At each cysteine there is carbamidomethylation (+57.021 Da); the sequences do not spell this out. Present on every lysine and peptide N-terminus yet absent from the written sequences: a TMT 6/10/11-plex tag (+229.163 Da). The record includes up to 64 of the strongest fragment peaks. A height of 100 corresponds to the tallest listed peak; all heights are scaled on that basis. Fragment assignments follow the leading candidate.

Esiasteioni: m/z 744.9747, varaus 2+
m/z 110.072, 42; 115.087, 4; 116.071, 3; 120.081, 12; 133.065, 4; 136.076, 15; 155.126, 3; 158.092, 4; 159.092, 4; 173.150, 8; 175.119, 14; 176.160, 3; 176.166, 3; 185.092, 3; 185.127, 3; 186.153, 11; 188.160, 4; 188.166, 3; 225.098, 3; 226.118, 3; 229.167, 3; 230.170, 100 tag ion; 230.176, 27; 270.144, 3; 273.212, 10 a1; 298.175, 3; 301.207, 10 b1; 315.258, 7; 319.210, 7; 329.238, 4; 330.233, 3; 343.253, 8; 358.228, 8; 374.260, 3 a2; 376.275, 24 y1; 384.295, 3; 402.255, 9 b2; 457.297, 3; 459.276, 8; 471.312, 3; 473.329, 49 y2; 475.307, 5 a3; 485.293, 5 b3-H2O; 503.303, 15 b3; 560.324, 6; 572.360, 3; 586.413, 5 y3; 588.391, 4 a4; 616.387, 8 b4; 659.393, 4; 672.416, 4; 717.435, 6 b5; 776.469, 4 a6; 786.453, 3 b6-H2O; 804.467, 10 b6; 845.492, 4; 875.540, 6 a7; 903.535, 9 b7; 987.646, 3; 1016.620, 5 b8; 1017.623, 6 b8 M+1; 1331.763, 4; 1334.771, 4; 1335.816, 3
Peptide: ATTITSVLPK (0.99)
PTMs: only the fixed ones; Formula: C62[13C]8H123N13[15N]2O19; Theoretical neutral mass: 1487.9329 Da; Precursor error: +1.3 ppm; Intensity explained: 52%; Cleavages seen: 9 of 9; Protein's organism: Homo sapiens; Neutral mass: 1487.935 Da; Order not fixed by the main ion series: none

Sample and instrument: The sample was taken from Homo sapiens. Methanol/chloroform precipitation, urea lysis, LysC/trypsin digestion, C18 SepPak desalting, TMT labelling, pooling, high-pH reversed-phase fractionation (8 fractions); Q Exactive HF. Sample conditions: run type: fraction series; material: cells; fraction: 7. Enzymatic digestion was performed using trypsin. Fragmentation: HCD; instrument: Q Exactive HF.